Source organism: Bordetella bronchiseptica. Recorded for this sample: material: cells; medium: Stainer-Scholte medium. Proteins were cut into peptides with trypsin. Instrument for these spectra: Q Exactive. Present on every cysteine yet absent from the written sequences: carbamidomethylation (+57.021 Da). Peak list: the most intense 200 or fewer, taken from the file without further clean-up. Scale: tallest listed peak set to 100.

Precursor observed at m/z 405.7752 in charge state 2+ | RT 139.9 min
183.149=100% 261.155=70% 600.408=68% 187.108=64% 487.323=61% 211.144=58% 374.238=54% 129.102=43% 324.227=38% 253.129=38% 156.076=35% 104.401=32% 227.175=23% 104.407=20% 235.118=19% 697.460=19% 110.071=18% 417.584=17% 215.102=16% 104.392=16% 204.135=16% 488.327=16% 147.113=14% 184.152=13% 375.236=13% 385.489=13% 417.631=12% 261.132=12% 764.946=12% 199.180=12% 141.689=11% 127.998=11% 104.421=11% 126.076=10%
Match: LPLLIGGK [99%]
Modified residues: none
Error: -2.0 ppm
Cleavages seen: 7 of 7
Measured neutral mass: 809.536 Da
Order not shown by the fragments: none
Fragment assignments:
ion	m/z
y1	147.11
y2	204.14
y3	261.16
y4	374.24
y5	487.32
y6	600.41
y7	697.46
b2	211.14
b3	324.23
y1-H2O	129.10
y2-NH3	187.11
a2	183.15
int LL-CO	199.18
int LL	227.18
a2 isotope	184.15
y5 isotope	488.33